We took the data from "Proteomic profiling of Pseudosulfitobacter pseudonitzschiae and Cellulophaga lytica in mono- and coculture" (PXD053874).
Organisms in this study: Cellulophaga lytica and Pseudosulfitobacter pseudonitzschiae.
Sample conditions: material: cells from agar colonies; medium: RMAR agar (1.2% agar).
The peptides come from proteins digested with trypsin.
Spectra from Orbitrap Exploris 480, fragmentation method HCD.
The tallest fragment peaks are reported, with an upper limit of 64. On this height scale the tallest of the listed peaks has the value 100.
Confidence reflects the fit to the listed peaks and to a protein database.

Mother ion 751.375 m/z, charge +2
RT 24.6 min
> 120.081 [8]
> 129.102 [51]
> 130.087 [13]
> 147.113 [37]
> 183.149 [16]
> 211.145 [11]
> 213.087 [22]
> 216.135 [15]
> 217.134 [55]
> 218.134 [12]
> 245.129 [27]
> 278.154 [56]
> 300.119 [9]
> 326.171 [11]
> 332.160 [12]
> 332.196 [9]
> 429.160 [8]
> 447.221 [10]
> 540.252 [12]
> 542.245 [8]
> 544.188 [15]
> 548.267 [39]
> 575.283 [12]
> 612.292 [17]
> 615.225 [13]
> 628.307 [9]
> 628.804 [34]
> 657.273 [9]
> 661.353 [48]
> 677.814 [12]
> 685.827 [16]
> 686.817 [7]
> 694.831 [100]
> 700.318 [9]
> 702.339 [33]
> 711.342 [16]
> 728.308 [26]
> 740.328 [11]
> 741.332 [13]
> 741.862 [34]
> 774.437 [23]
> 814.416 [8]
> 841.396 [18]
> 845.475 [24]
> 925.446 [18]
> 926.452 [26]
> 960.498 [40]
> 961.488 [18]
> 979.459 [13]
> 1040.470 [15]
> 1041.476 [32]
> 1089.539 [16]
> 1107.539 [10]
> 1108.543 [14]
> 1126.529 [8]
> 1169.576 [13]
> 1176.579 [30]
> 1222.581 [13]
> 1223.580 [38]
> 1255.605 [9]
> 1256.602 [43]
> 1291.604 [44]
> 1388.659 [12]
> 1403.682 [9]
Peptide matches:
  LPDSEDAIITDNAK | 99%
Modified residues: none; Monoisotopic mass: 1500.7308 Da; Explained intensity: 50%; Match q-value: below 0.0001; Source protein: Cell division protein FtsK/SpoIIIE (Celly_3034, F0RDA9); Location: 517-530; Precursor neutral mass: 1500.735 Da; Order taken from the database: N12-A13
Assigned peaks: 129.102: y1-H2O, 130.087: y1-NH3, 147.113: y1, 183.149: a2, 211.145: b2, 213.087: PD internal, 300.119: PDS internal, 326.171: b3, 332.196: y3, 429.160: PDSE internal, 447.221: y4, 542.245: b5, 544.188: PDSED internal, 548.267: y5, 615.225: PDSEDA internal, 657.273: b6, 661.353: y6, 685.827: y13-H2O²⁺, 694.831: y13²⁺, 700.318: a7, 728.308: b7, 774.437: y7, 841.396: b8, 845.475: y8, 960.498: y9, 1089.539: y10, 1176.579: y11, 1291.604: y12, 1388.659: y13